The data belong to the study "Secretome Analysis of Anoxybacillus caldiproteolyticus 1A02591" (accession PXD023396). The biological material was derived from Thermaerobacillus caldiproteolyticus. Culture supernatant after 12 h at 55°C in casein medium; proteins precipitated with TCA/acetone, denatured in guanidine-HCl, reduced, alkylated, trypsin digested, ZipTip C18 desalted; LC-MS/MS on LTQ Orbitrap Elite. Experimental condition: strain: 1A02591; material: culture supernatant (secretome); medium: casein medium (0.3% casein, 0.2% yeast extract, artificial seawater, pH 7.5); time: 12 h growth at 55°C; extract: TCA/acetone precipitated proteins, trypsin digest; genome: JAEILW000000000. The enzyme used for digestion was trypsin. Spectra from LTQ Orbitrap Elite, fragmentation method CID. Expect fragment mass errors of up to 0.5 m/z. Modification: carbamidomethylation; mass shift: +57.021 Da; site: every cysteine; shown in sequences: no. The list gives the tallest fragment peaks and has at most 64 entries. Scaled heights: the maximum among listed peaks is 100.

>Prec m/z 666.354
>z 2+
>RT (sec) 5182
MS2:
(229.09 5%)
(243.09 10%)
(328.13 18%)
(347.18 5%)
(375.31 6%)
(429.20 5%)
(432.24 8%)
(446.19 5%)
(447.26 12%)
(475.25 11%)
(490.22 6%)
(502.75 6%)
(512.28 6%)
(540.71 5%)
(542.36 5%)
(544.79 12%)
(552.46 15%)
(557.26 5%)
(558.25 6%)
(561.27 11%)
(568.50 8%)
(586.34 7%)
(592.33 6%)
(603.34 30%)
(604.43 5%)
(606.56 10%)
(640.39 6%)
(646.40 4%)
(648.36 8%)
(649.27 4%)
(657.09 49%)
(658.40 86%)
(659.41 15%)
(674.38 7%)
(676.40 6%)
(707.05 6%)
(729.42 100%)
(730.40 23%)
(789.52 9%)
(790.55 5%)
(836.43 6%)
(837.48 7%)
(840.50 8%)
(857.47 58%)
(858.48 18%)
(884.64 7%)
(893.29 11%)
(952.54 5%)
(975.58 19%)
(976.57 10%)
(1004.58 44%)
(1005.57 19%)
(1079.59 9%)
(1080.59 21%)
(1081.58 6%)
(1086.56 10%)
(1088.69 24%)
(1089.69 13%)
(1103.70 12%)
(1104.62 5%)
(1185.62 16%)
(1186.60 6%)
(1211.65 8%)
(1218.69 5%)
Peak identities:
| m/z | ion |
|---|---|
| 328.13 | b3 |
| 429.20 | y7^2 |
| 432.24 | y3 |
| 447.26 | a4 |
| 475.25 | b4 |
| 502.75 | y8^2 |
| 552.46 | y9^2 |
| 561.27 | y4 |
| 586.34 | b5-17 |
| 603.34 | b5 |
| 604.43 | b5 M+1 |
| 640.39 | y5-18 |
| 646.40 | a6 |
| 657.09 | prec-18^2 |
| 658.40 | y5 |
| 659.41 | y5 M+1 |
| 674.38 | b6 |
| 729.42 | y6 |
| 730.40 | y6 M+1 |
| 840.50 | y7-17 |
| 857.47 | y7 |
| 858.48 | y7 M+1 |
| 1004.58 | y8 |
| 1005.57 | y8 M+1 |
| 1086.56 | b9 |
| 1103.70 | y9 |
| 1104.62 | y9 M+1 |
| 1185.62 | b10 |
| 1186.60 | b10 M+1 |
| 1218.69 | y10 |
Peptide: IDVFQAPEWVK
Match probability: 0.99
Modifications: none | Explained intensity: 68% | Protein: Glycosidase (HNR31_001639, A0A7W0BYE4) | Position in protein: 123-133 | Measured neutral mass: 1330.693 Da | Residues whose order the peaks leave open: none